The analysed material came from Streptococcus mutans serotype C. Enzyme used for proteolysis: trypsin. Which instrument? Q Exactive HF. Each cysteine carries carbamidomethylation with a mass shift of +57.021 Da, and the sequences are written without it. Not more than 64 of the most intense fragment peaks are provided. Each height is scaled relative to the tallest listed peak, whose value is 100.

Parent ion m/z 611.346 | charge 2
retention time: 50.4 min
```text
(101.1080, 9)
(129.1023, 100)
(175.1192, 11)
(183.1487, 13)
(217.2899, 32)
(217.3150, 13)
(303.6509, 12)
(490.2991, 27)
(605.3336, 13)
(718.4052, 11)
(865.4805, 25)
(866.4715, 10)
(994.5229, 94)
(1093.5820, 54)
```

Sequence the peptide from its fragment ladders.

Neutral mass 1220.677 Da (precursor m/z 611.346, 2+).

The y ions, taken from the C-terminus, build up from water plus a proton (19.018):
y1 175.1192: +156.1014 = R
y(n) 490.2991: +315.1799 = a gap, left open
y(n) 605.3336: +115.0345 = D
y(n) 718.4052: +113.0716 = L/I
y(n) 865.4805: +147.0753 = F
y(n) 994.5229: +129.0424 = E
y(n) 1093.5820: +99.0591 = V
Remaining mass between the last y ion and MH+: 128.10 = K

That gives KVEFLD{315.1799}R; these steps do not settle the rest. Read L as L or I.

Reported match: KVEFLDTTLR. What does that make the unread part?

315.1799 Da is TTL, whose residues add up to 315.179.
Peptide mass: 1220.676 Da (calculated).

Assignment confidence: confident, 99%
Peak assignments: a1 = 101.1080, y1 = 175.1192, y4 = 490.2991, y5 = 605.3336, y6 = 718.4052, y7 = 865.4805, y8 = 994.5229, y9 = 1093.5820